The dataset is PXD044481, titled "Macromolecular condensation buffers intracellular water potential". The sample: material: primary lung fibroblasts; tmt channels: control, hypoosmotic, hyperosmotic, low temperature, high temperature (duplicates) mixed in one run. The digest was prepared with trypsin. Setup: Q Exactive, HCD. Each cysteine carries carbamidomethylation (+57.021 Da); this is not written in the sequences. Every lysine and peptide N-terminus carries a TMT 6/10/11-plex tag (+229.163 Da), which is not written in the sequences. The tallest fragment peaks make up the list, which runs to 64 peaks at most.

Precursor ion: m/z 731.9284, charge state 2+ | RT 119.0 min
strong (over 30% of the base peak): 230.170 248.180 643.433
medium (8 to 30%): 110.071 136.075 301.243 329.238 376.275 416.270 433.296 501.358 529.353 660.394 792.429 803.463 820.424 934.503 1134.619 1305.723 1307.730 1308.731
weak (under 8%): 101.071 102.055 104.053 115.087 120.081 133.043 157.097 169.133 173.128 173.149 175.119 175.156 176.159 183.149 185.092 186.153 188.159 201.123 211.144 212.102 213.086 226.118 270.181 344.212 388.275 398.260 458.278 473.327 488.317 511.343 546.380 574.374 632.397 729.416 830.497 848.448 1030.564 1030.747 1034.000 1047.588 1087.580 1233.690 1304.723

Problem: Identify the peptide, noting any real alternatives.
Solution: VSLMCPLGK
How sure: confident, 99%

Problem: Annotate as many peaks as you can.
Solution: 104.053 [imm. M] | 133.043 [imm. C(cam)] | 173.128 [internal SL-CO] | 183.149 [internal PL-CO] | 201.123 [internal SL] | 211.144 [internal PL] | 230.170 [tag ion] | 301.243 [a(1)] | 329.238 [b(1)] | 376.275 [y(1)] | 388.275 [a(2)] | 398.260 [b(2)-H2O] | 416.270 [b(2)] | 433.296 [y(2)] | 501.358 [a(3)] | 511.343 [b(3)-H2O] | 529.353 [b(3)] | 546.380 [y(3)] | 632.397 [a(4)] | 643.433 [y(4)] | 660.394 [b(4)] | 792.429 [a(5)] | 803.463 [y(5)] | 820.424 [b(5)] | 934.503 [y(6)] | 1030.564 [b(7)] | 1047.588 [y(7)] | 1087.580 [b(8)] | 1134.619 [y(8)]

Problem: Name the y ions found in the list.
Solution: y1, y2, y3, y4, y5, y6, y7 and y8.

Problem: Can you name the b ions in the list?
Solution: b1, b2, b3, b4, b5, b7 and b8.

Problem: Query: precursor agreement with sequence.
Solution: Theoretical m/z 731.9299; mass error -2.1 ppm.